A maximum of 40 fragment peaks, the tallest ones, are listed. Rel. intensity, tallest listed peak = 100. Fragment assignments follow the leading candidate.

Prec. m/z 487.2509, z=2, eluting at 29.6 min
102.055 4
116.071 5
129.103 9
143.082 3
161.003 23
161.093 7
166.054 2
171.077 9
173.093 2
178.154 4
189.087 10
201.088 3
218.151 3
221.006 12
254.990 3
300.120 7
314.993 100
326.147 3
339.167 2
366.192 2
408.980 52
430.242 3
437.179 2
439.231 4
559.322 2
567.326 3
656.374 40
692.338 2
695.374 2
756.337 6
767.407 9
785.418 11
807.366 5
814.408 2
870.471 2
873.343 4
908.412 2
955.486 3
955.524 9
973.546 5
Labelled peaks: y2 (218.15); y5 (559.32); y6 (656.37); y7 (785.42); b2 (189.09); y7-H2O (767.41); b2-H2O (171.08); b3-H2O (300.12); a2 (161.09); PNN internal (326.15); PNNL internal (439.23); PNNLK internal (567.33); immonium E (102.06)
Match: STEPNNLKA - high, 99%
Modifications: none
Formula: C40H68N12O16
Calculated monoisotopic mass: 972.4876 Da
Error: -0.4 ppm
Neutral mass: 972.487 Da

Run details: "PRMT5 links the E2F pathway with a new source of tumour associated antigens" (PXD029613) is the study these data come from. Origin (species): Homo sapiens. The sample: strain: HCT116; material: colon cancer cells. Take into account that no protease digestion was applied to these peptides. Instrument | Orbitrap Fusion Lumos.